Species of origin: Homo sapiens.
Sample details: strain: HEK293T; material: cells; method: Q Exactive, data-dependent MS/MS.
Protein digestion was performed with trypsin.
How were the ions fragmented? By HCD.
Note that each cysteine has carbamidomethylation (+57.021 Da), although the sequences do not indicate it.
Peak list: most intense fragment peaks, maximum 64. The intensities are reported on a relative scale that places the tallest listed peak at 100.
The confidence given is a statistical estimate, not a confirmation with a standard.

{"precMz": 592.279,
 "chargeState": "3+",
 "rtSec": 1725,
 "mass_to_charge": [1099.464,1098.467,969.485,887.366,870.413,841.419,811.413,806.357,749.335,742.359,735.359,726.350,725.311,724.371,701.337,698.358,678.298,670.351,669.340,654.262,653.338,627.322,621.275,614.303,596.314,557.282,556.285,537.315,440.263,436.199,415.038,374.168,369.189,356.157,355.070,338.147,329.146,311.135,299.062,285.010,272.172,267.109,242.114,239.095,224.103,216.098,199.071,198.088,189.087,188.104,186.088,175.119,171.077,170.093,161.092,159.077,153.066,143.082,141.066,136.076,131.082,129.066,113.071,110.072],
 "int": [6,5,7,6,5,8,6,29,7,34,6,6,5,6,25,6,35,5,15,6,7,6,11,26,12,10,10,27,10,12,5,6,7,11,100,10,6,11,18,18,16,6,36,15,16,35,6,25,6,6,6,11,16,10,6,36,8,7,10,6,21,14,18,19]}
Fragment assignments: 175.119 = y1 +R | 436.199 = y3 +NM(+15.99) | 621.275 = y5 +GQ | 678.298 = y6 +G | 749.335 = y7 +A | 806.357 = y8 +G | 701.337 = y13^2 | 159.077 = b2 +AS | 374.168 = b4 +TN | 742.359 = b7 +PDR | 841.419 = b8 +V | 969.485 = b9 +Q | 153.066 = y2-17^2 | 557.282 = y5-64 | 614.303 = y6-64 | 669.340 = y13-64^2 | 141.066 = b2-18 | 242.114 = b3-18 | 356.157 = b4-18 | 725.311 = b7-17 | 131.082 = a2 | 186.088 = int GAG | 369.189 = int PDR | 596.314 = int PDRVQ | 653.338 = int PDRVQG
Best hit: ASTNPDRVQGAGGQNM(+15.99)R, near certain
Chemical formula: C68H115N27O27S
Intensity explained: 44%
Backbone bonds with an ion: 10 of 16
Protein: Nucleolar GTP-binding protein 2 (GNL2, Q13823)
Position in protein: 17-33